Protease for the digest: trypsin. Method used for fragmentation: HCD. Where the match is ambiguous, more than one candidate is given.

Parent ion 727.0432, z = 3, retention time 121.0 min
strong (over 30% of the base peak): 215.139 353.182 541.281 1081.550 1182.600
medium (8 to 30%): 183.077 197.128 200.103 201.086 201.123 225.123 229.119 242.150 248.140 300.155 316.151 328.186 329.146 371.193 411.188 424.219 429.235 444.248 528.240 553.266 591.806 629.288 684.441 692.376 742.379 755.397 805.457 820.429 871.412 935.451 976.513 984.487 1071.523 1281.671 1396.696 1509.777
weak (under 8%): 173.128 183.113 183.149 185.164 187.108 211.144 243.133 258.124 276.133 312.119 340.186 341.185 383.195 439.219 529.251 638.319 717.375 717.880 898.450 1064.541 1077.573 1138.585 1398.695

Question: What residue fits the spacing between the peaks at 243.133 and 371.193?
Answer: For a gap of 128.060, the match is glutamine (Q), with residue mass 128.059.

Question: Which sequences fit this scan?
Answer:
#1 EIQAEVLDVTPLEITHEDK (confidence 99%)

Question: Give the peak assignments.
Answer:
173.128	internal-VT-CO
183.077	internal-AE-H2O
183.113	internal-VT-H2O
183.149	internal-PL-CO
200.103	internal-QA
201.086	internal-AE
201.123	internal-VT
211.144	internal-PL
215.139	a2
225.123	b2-H2O
229.119	internal-EV
242.150	internal-IQ
243.133	b2
300.155	internal-AEV
316.151	internal-DVT
328.186	internal-VLD
329.146	internal-QAE
340.186	internal-PLE
353.182	b3-H2O
371.193	b3
424.219	b4-H2O
429.235	internal-LDVT
528.240	y4
541.281	y9(2+)
553.266	b5-H2O
591.806	y10(2+)
629.288	y5
742.379	y6
755.397	y13(2+)
871.412	y7
898.450	b8
1081.550	y9
1182.600	y10
1281.671	y11
1396.696	y12
1509.777	y13